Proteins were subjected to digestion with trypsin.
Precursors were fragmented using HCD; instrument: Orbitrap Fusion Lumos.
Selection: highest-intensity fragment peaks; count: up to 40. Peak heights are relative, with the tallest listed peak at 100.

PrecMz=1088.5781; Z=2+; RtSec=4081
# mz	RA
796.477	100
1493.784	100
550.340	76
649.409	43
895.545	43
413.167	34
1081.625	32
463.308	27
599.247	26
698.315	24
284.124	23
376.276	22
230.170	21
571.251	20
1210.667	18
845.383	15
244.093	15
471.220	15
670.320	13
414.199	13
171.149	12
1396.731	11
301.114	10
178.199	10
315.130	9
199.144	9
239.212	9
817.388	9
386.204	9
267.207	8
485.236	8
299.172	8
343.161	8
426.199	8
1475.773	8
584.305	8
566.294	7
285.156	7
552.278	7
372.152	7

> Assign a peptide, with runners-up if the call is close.
#1 VVADGAGLPGEEWVFVSSK[TMT6plex]: high

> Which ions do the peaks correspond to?
y5 at 796.477 | y11 at 1493.784 | y3 at 550.340 | y4 at 649.409 | y6 at 895.545 | int. PGEE at 413.167 | y7 at 1081.625 | y2 at 463.308 | int. PGEEW at 599.247 | int. PGEEWV at 698.315 | int. PGE at 284.124 | y1 at 376.276 | cleaved tag at 230.170 | y8 at 1210.667 | int. ADG at 244.093 | a2 at 171.149 | y10 at 1396.731 | int. DGAG at 301.114 | int. ADGA at 315.130 | b2 at 199.144 | int. GAGL at 299.172 | int. VADG at 343.161 | y11-H2O at 1475.773 | b7-H2O at 552.278

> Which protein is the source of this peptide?
GDP-L-fucose synthase (Gfus, P23591), residues 26 to 44.

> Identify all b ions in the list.
b2.

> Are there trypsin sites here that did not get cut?
Missed sites: 0.